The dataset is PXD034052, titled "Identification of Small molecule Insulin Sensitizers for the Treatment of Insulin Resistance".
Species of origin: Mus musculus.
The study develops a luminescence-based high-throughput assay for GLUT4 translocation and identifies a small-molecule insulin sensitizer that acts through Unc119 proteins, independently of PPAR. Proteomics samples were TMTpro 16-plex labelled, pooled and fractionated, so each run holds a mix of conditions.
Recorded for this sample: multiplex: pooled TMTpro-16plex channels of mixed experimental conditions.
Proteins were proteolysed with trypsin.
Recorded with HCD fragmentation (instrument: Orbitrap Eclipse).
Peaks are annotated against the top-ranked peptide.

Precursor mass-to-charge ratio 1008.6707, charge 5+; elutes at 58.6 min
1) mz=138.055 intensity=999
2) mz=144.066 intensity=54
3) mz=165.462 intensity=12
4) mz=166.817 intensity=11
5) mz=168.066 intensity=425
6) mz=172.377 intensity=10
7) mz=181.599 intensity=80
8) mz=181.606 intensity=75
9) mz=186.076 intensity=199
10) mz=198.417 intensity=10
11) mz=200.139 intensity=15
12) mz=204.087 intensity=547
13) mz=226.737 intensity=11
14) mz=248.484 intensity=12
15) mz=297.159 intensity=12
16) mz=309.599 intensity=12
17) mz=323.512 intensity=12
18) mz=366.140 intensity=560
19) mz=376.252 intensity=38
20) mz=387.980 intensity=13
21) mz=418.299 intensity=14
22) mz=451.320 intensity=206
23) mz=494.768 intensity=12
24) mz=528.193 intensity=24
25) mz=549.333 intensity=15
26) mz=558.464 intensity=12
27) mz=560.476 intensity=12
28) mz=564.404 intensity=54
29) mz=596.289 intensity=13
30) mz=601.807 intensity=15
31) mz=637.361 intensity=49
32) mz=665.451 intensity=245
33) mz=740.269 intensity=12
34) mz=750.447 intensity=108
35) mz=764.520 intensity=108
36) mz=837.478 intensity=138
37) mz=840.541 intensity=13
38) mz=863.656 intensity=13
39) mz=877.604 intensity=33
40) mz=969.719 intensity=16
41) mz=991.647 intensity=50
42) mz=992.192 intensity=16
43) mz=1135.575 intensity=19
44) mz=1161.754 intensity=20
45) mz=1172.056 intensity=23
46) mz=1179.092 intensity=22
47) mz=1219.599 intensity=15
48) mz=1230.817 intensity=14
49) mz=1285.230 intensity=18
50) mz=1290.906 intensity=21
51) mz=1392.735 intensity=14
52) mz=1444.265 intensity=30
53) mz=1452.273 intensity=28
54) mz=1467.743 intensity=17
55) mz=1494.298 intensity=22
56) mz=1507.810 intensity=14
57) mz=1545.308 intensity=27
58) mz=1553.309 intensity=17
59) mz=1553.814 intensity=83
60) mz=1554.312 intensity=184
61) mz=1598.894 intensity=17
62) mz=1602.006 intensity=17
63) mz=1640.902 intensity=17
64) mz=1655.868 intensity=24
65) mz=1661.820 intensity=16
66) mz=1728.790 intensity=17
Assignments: 451.320 y1; 564.404 y2; 665.451 y3; 764.520 y4; 877.604 y5; 991.647 y6; 1161.754 y8; 376.252 b1; 637.361 b3; 750.447 b4; 837.478 b5; 138.055 HexNAc fragment; 144.066 HexNAc fragment; 168.066 HexNAc-2H2O; 186.076 HexNAc-H2O; 204.087 HexNAc; 366.140 HexHexNAc; 528.193 Hex2HexNAc; 1452.273 Y0++; 1553.814 Y1++; 1554.312 Y1++ isotope
Rank 1: [TMTpro]-AFNISPNDTSSGSC[Carbamidomethyl]GINLVTLK[TMTpro], glycosylated (about 2134 Da of glycan, composition uncertain), taking the precursor as the M+2 isotope peak, 90%